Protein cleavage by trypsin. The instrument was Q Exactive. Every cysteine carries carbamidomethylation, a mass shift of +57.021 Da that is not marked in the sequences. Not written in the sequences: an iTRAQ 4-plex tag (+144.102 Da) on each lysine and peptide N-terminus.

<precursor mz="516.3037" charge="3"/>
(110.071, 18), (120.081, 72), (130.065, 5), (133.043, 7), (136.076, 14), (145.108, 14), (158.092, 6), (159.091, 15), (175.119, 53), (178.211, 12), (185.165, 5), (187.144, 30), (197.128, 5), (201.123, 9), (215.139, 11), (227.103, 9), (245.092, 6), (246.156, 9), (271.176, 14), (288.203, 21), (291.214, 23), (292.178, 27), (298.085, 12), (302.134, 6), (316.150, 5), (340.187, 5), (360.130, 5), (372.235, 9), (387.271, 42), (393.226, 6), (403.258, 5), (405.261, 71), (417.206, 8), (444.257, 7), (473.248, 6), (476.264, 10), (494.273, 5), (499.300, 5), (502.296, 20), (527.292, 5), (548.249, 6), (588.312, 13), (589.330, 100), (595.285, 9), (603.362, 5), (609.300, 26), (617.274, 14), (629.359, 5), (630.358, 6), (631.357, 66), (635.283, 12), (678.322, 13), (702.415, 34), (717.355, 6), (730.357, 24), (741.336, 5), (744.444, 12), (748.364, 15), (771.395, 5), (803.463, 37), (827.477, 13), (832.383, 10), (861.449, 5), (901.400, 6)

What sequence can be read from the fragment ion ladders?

The precursor's neutral mass is 1545.889 Da, given m/z 516.3037 and charge 3+.

The y ladder begins at 19.018 (water plus a proton) and is read from the C-terminus:
y1 175.119: +156.101 = R
y2 288.203: +113.084 = L/I
y3 387.271: +99.068 = V
y4 502.296: +115.025 = D
y5 589.330: +87.034 = S
y6 702.415: +113.085 = L/I
y7 803.463: +101.048 = T
From: last y ion; to: whole peptide (MH+); difference: 743.43 = a gap (residues unknown)

b series | from N-terminus | start H+ (1.007):
b1 292.178: +291.171 = F with the terminal +144.10
b2 405.261: +113.083 = L/I
b4 631.357: +226.096 = possibly E + P (order not shown)
b5 744.444: +113.087 = L/I

These singly charged ions give only part of the sequence: FL<gap 226.096>LTLSDVLR. Any L could be I.

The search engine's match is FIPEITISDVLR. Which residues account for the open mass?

226.096 Da is PE, whose residues add up to 226.095.
The whole peptide comes to 1545.889 Da, against 1545.889 measured.

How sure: 99%
Peak assignments: 175.119 -> y1, 288.203 -> y2, 387.271 -> y3, 502.296 -> y4, 589.330 -> y5, 702.415 -> y6, 803.463 -> y7, 292.178 -> b1, 405.261 -> b2, 631.357 -> b4, 744.444 -> b5, 158.092 -> y1-NH3, 271.176 -> y2-NH3, 393.226 -> y7-H2O²⁺, 827.477 -> b6-H2O, 603.362 -> a4, 187.144 -> internal IT-CO, 197.128 -> internal IT-H2O, 201.123 -> internal IS, 215.139 -> internal IT, 227.103 -> internal PE, 302.134 -> internal SDV, 316.150 -> internal ISD, 340.187 -> internal IPE, 120.081 -> imm(F), 145.108 -> intact tag